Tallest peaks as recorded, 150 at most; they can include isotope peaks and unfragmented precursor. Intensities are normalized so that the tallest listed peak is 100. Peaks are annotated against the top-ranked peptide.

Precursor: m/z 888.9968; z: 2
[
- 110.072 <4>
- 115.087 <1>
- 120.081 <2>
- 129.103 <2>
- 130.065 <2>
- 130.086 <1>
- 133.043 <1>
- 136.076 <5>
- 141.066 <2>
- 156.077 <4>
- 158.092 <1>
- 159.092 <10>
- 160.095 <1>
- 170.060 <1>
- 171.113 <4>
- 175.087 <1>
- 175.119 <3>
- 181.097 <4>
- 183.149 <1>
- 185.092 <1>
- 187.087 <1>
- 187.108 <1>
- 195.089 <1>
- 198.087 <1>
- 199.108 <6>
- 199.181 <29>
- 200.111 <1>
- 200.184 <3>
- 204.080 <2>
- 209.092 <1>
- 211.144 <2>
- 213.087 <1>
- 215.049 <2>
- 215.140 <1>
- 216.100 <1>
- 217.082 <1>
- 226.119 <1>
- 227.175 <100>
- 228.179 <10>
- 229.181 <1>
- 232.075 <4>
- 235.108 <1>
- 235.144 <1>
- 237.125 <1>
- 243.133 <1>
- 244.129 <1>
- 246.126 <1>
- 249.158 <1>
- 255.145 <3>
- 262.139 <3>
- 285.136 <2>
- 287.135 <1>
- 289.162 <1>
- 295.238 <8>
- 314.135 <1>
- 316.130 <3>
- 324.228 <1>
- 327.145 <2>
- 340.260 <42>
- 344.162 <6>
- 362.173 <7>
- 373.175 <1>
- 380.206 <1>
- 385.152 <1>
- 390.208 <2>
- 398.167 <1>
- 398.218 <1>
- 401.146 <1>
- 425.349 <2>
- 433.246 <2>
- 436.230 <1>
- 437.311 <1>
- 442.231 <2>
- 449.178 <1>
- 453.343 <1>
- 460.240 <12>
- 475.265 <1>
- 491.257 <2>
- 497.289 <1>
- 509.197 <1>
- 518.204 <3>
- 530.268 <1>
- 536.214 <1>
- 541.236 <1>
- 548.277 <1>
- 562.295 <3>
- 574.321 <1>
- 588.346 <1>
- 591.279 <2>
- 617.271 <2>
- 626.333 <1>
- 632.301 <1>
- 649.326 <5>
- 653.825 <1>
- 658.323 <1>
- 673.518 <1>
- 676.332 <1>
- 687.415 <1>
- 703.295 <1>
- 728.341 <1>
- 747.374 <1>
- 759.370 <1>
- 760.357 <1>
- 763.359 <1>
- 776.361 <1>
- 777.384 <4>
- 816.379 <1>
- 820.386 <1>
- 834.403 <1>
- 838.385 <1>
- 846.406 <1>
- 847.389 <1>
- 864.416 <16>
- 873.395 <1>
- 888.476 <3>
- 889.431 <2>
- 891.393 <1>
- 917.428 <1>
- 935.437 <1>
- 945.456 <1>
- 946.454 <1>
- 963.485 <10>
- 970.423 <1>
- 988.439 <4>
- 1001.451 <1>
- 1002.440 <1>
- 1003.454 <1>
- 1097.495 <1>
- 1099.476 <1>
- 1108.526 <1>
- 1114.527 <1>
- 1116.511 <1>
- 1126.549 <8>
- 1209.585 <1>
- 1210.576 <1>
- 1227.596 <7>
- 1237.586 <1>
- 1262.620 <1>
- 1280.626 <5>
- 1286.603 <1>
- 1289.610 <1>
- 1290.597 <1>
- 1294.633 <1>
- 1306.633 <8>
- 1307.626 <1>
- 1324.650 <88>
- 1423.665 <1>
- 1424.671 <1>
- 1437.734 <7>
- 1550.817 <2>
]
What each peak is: {"175.119": "y1 +R", "289.162": "y2 +N", "390.208": "y3 +T", "491.257": "y4 +T", "562.295": "y5 +A", "649.326": "y6 +S", "777.384": "y7 +Q", "864.416": "y8 +S", "963.485": "y9 +V", "1126.549": "y10 +Y", "1227.596": "y11 +T", "1324.650": "y12 +P", "1437.734": "y13 +I", "1550.817": "y14 +I", "227.175": "b2 +LL", "340.260": "b3 +I", "453.343": "b4 +I", "158.092": "y1-NH3", "632.301": "y6-NH3", "759.370": "y7-H2O", "760.357": "y7-NH3", "846.406": "y8-H2O", "847.389": "y8-NH3", "946.454": "y9-NH3", "1209.585": "y11-H2O", "1210.576": "y11-NH3", "1306.633": "y12-H2O", "653.825": "y12-H2O++", "199.181": "a2", "425.349": "a4", "171.113": "PT-CO internal", "181.097": "PT-H2O internal", "183.149": "IP-CO internal", "187.108": "VS internal", "198.087": "SQ-H2O internal", "199.108": "PT internal", "211.144": "IP internal", "216.100": "SQ internal", "287.135": "QSA internal", "324.228": "IIP internal", "344.162": "PTY-H2O internal", "362.173": "PTY internal", "437.311": "LIIP internal", "676.332": "PTYVSQ internal", "136.076": "imm Y", "200.111": "PT internal M+1", "200.184": "a2 M+1", "228.179": "b2 M+1", "229.181": "b2 M+2", "1307.626": "y12-H2O M+1"}
Peptide matches:
1. LLIIPTYVSQSATTNR, 0.99
Formula: C79H133N21O25 | Calculated monoisotopic mass: 1775.9781 Da | Cleavages seen: 14 of 15 | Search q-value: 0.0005 | Neutral mass: 1775.979 Da

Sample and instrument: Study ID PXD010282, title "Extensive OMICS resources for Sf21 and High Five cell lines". The study covers Spodoptera frugiperda and Trichoplusia ni. Conditions of this sample: strain: Sf21; material: cells; extract: tryptic peptides, high pH reversed-phase prefractionated; method: MaxQuant Andromeda peak list, HCD FTMS. Proteins were proteolysed with trypsin. The software merged each recognised isotope cluster into one peak at charge 1.